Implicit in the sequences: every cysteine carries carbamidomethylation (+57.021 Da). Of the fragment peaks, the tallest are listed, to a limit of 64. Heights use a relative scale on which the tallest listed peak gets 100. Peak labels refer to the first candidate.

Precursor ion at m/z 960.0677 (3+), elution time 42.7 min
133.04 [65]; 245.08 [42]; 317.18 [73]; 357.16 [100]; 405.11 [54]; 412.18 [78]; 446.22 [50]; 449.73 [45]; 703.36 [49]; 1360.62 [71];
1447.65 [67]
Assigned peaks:
317.18: y3 +GP[+15.9949]K
446.22: y4 +E
703.36: y7 +TGV
1360.62: y13
1447.65: y14 +S
245.08: b2 +DE
405.11: b3 +C
357.16: internal CPV
412.18: internal PEGQ
133.04: immonium C(cam)
Putative IDs:
1) DECCPVCPEGQVSPTDDQTTGVEGP[+15.9949]K [0.40]

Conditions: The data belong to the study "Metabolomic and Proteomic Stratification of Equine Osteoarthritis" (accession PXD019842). Species of origin: Equus caballus. Experimental condition: material: synovial fluid; extract: ProteoMiner depleted. Proteins were cut into peptides with trypsin. Measurements were performed with Q Exactive as the instrument.